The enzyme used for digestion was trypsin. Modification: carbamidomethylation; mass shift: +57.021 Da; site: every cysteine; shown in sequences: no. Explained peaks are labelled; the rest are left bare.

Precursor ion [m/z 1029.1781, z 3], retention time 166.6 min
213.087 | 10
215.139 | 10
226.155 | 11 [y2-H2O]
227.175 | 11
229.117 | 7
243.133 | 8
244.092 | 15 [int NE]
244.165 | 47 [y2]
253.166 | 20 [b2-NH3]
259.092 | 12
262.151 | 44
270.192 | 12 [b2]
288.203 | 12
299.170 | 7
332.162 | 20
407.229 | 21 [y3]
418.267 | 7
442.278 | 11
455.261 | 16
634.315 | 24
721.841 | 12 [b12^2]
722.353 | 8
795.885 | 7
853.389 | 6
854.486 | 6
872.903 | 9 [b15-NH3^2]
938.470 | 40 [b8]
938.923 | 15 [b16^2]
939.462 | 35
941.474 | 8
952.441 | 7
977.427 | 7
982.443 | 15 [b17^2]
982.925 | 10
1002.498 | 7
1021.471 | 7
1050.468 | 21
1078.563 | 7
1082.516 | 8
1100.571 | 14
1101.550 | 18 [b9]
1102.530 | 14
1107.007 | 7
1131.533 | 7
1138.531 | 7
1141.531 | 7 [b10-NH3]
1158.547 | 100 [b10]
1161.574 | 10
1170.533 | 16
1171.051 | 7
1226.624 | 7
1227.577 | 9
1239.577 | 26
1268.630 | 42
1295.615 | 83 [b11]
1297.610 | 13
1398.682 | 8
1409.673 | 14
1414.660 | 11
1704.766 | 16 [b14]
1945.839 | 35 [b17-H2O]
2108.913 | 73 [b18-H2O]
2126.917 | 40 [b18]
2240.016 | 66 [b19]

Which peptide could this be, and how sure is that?
IRPVNENDYGHFFN[Deamidated]GDSYIVLNIYPK [95%]